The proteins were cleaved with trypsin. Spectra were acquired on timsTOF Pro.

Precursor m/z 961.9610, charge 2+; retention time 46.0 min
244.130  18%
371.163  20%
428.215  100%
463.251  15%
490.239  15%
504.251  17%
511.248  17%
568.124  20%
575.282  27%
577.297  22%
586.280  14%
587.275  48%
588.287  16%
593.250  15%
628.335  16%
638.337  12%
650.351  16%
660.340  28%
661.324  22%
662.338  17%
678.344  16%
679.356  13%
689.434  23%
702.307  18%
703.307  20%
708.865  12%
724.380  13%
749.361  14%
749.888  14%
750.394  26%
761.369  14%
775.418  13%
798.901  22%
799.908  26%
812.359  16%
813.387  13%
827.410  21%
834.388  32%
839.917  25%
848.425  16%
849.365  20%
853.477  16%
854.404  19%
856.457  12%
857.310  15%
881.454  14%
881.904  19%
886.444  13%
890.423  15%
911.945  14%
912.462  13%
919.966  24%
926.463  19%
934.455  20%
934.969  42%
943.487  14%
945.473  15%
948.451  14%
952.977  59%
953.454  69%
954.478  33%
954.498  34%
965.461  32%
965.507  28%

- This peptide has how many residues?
  Peptide length = 17 residues.

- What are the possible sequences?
  1. VSLYNTPAEVFDPDNNK	99%

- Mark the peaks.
  244.130 y2-NH3; 463.251 b4; 577.297 b5; 587.275 y5; 650.351 a6; 660.340 b6-H2O; 661.324 b6-NH3; 678.344 b6; 702.307 y6; 812.359 y14++; 849.365 y7; 948.451 y8; 953.454 precursor-NH3++

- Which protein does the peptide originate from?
  RagB/SusD family nutrient uptake outer membrane protein (F2Z07_12750, A0A6L3IQR3), residues 259 to 275 (other genes whose proteins hold it: 3).

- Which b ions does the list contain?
  b4, b5 and b6.

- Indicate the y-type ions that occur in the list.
  y5, y6, y7, y8 and y14.